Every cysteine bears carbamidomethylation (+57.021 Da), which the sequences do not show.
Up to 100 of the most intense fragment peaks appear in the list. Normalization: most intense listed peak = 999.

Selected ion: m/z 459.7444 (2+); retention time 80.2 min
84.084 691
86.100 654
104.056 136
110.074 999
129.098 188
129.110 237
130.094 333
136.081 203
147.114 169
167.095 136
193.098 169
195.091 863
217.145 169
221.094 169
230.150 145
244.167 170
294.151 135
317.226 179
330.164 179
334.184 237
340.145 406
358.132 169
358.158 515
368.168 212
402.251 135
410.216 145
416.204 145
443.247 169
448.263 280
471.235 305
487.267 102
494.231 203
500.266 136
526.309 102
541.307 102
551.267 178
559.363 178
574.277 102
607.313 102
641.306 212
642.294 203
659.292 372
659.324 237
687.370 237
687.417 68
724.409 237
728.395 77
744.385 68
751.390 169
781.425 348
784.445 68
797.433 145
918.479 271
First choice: HGYLMGLK (prob. 99%)
Intensity explained: 41%
Cleavages seen: 7 of 7
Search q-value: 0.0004
Source protein: Alanine--tRNA ligase (alaS, P56452)
Location: 306-313
Organism: Helicobacter pylori
Measured neutral mass: 917.474 Da
Ions assigned:
y1: 147.114
y3: 317.226
y4: 448.263
y6: 724.409
y7: 781.425
b2: 195.091
b3: 358.158
b4: 471.235
b6: 659.292
b3-H2O: 340.145
a2: 167.095
a3: 330.164
imm. M: 104.056
imm. H: 110.074

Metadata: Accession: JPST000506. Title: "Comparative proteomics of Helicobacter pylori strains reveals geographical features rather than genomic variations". Recorded for this sample: organism: Helicobacter pylori. The peptides come from proteins digested with trypsin.